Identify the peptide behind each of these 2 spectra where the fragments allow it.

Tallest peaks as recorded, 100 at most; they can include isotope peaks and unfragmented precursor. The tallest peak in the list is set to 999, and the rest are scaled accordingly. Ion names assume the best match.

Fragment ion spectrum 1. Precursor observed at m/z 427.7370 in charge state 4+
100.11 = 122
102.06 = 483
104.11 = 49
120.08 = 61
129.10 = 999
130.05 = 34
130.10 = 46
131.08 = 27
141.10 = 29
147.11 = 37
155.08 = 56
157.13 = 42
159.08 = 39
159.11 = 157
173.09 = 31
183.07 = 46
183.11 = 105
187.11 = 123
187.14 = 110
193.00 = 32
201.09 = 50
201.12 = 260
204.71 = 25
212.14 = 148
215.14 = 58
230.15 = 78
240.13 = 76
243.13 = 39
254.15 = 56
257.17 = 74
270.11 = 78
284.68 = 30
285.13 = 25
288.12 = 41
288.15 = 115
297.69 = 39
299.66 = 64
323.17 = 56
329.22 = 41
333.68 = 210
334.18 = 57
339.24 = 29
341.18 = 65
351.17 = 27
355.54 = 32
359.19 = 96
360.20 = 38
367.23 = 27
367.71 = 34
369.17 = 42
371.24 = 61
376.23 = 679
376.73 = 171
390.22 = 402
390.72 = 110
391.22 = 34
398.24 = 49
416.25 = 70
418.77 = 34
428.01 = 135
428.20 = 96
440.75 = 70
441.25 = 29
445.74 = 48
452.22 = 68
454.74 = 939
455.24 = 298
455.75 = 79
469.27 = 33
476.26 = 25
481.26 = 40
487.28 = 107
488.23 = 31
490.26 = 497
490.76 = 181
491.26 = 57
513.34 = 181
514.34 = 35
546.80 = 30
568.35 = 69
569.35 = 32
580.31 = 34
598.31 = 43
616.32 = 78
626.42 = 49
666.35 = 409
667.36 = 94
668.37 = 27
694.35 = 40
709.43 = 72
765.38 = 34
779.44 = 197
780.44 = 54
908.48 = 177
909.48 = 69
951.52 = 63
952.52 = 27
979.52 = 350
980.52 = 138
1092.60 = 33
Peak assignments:
490.76: y8^2+
201.12: b2
288.15: b3
359.19: b4
183.11: b2-18
173.09: a2
120.08: imm F
Peptide matches: {"SLSASPALGSTKEFRR isolated at M+1": "very low", "SAIT[+27.9949]EHLKRPRDTR": "very low", "[+27.9949]-SAITEHLKRPRDTR": "very low", "S[+27.9949]AITEHLKRPRDTR": "very low"}

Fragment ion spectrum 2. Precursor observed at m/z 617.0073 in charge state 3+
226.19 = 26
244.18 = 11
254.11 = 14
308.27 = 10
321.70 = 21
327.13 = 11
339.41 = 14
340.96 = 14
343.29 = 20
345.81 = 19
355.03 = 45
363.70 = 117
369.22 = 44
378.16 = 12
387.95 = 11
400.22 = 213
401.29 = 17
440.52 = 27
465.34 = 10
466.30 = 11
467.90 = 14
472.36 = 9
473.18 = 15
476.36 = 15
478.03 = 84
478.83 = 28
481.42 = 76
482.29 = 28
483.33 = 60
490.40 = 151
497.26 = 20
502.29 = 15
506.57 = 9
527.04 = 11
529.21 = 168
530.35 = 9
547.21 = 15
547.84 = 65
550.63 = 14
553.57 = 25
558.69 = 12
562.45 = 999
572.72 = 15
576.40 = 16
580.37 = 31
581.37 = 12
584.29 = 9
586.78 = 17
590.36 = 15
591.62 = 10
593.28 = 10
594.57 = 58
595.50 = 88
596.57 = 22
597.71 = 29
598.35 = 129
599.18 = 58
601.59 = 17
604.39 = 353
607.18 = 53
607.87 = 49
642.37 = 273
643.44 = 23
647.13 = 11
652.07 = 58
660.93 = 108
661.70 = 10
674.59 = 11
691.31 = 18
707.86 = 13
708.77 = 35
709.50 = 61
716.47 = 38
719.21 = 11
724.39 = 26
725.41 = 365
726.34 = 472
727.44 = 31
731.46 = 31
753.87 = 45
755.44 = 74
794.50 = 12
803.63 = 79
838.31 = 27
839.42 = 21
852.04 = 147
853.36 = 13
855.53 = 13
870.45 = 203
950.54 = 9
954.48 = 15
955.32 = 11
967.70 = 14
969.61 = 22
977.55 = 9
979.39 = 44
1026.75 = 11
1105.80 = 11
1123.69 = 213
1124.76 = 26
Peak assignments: none made
Peptide matches: unassigned

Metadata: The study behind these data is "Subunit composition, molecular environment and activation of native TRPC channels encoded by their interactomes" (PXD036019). The study's record names Mus musculus and Rattus norvegicus. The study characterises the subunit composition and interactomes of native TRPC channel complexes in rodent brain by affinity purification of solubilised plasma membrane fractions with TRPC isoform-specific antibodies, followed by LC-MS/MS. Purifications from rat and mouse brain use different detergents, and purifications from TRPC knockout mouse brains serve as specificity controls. Digestion: trypsin. Low-resolution MS/MS; allow 0.5 m/z on fragment masses.